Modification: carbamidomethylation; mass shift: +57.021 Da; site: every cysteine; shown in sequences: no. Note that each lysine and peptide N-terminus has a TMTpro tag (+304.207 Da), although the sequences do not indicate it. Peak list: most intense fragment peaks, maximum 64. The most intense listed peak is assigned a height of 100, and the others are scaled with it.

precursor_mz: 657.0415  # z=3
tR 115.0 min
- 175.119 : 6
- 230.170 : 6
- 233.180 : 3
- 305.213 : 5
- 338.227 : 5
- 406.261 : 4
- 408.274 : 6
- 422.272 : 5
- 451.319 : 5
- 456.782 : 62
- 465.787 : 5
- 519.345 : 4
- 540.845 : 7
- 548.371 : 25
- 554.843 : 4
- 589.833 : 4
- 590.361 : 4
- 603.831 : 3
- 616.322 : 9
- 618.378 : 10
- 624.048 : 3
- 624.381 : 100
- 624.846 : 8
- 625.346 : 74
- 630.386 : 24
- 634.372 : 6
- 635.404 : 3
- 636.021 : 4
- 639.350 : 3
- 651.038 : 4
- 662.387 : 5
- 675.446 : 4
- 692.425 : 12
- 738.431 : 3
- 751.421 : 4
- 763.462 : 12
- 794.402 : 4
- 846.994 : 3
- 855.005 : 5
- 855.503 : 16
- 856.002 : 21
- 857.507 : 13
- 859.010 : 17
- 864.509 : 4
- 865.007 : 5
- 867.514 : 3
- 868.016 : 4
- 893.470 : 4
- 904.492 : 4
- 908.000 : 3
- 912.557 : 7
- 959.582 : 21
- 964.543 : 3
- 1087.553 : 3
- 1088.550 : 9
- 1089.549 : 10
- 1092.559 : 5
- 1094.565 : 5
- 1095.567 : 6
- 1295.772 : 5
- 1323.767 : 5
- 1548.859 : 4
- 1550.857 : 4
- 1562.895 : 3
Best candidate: TIRPAS[Phospho]PVAGSPK
How sure: secure
Mods: phosphorylation on S6
Chemical formula: C72[13C]14H148N19[15N]4O26P
Error: -1.4 ppm
Share of listed intensity explained: 48%
Protein: Bifunctional coenzyme A synthase (COASY, Q13057)
Observed mass: 1968.103 Da
Specificity: one end was not made by the enzyme
Annotation:
- 175.119 : 6 (?)
- 230.170 : 6 (?)
- 233.180 : 3 (?)
- 305.213 : 5 (intact tag)
- 338.227 : 5 (b3++)
- 406.261 : 4 (b1)
- 408.274 : 6 (?)
- 422.272 : 5 (b5++)
- 451.319 : 5 (y1)
- 456.782 : 62 (b6-H3PO4++)
- 465.787 : 5 (?)
- 519.345 : 4 (b2)
- 540.845 : 7 (?)
- 548.371 : 25 (y2)
- 554.843 : 4 (b8-H3PO4++)
- 589.833 : 4 (?)
- 590.361 : 4 (b9-H3PO4++)
- 603.831 : 3 (b8++)
- 616.322 : 9 (?)
- 618.378 : 10 (y3-NH3)
- 624.048 : 3 (?)
- 624.381 : 100 (parent-H3PO4+++)
- 624.846 : 8 (?)
- 625.346 : 74 (?)
- 630.386 : 24 (?)
- 634.372 : 6 (?)
- 635.404 : 3 (y3)
- 636.021 : 4 (?)
- 639.350 : 3 (b9++)
- 651.038 : 4 (parent-H2O+++)
- 662.387 : 5 (b11-H3PO4++)
- 675.446 : 4 (b3)
- 692.425 : 12 (y4)
- 738.431 : 3 (?)
- 751.421 : 4 (?)
- 763.462 : 12 (y5)
- 794.402 : 4 (?)
- 846.994 : 3 (?)
- 855.005 : 5 (?)
- 855.503 : 16 (?)
- 856.002 : 21 (?)
- 857.507 : 13 (?)
- 859.010 : 17 (?)
- 864.509 : 4 (?)
- 865.007 : 5 (?)
- 867.514 : 3 (?)
- 868.016 : 4 (?)
- 893.470 : 4 (?)
- 904.492 : 4 (?)
- 908.000 : 3 (?)
- 912.557 : 7 (b6-H3PO4)
- 959.582 : 21 (y7)
- 964.543 : 3 (?)
- 1087.553 : 3 (?)
- 1088.550 : 9 (?)
- 1089.549 : 10 (?)
- 1092.559 : 5 (?)
- 1094.565 : 5 (?)
- 1095.567 : 6 (?)
- 1295.772 : 5 (?)
- 1323.767 : 5 (b11-H3PO4)
- 1548.859 : 4 (?)
- 1550.857 : 4 (?)
- 1562.895 : 3 (?)

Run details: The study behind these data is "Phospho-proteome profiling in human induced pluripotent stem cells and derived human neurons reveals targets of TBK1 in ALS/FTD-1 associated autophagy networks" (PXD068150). The biological material was derived from Homo sapiens. Sample conditions: method: TMTpro 18-plex, Orbitrap HCD MS2. Protease: trypsin. Which fragmentation method? HCD.